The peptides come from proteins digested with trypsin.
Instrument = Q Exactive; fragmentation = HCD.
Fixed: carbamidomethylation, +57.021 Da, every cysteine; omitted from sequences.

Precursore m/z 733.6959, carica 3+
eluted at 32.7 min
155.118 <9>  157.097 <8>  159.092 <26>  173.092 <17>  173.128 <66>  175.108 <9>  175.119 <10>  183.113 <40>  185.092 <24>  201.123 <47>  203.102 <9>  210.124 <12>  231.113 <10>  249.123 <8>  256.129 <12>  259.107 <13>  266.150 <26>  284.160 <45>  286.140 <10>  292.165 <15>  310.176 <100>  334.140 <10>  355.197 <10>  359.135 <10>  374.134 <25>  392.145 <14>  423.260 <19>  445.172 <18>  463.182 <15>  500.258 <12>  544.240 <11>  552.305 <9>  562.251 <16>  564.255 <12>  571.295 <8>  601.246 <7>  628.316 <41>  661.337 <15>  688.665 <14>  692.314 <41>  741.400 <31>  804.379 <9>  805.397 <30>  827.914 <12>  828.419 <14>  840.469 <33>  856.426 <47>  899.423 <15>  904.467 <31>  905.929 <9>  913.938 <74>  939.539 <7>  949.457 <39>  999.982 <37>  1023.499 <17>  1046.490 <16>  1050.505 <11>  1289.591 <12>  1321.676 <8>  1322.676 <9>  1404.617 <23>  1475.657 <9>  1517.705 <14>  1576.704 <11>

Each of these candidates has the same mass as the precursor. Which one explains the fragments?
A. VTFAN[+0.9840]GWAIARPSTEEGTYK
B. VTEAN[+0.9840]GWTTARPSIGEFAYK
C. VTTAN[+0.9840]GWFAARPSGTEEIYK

The answer is C. Compare the matched b and y ions: 4 for A, 4 for B and 12 for C.

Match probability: 99%
Peaks accounted for: 157.097 internal-PS-28, 159.092 immonium W, 173.092 internal-TA, 173.128 a2, 175.108 internal-TT-28, 183.113 b2-18, 185.092 internal-PS, 201.123 b2, 203.102 internal-TT, 284.160 b3-18, 292.165 y2-18, 310.176 y2, 355.197 b4-18, 359.135 internal-N[+0.9840]GW, 423.260 y3, 552.305 y4, 601.246 internal-PSGTEE, 628.316 b12-18(2+), 661.337 y12(2+), 827.914 y14(2+), 828.419 y14(2+)+i, 856.426 y15(2+), 913.938 y16(2+), 999.982 y18(2+), 1023.499 y9, 1050.505 y19(2+), 1321.676 y12, 1322.676 y12+i